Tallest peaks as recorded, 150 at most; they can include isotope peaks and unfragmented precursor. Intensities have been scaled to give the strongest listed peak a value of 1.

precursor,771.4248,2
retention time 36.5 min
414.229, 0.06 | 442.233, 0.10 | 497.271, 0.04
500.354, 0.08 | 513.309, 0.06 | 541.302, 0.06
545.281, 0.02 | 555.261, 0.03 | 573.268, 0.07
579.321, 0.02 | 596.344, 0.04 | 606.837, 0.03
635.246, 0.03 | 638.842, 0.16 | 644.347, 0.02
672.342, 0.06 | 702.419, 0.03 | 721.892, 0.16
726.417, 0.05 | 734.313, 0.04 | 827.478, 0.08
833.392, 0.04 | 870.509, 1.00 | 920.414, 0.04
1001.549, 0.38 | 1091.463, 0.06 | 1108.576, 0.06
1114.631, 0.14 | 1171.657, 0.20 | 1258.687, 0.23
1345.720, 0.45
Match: VPSSGLMPASDVLIR
Probability: 99%
Modified residues: none
Theoretical neutral mass: 1540.8283 Da
Bond coverage: 9 of 14
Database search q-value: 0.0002
Measured neutral mass: 1540.835 Da
Order not fixed by the main ion series: P8-A9, S10-D11, V12-R15
What each peak is: 500.354 = y4; 702.419 = y6; 870.509 = y8; 1001.549 = y9; 1114.631 = y10; 1171.657 = y11; 1258.687 = y12; 1345.720 = y13; 721.892 = y14^2; 541.302 = b6; 672.342 = b7; 513.309 = a6; 644.347 = a7; 442.233 = PSSGL internal

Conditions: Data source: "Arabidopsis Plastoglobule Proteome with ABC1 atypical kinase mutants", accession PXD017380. The sample originates from Arabidopsis thaliana. Sample conditions: strain: Col-0; time: 2.5 weeks growth; medium: soil, 16 hour photoperiod. The enzyme used for digestion was trypsin. Spectrometer: Q Exactive.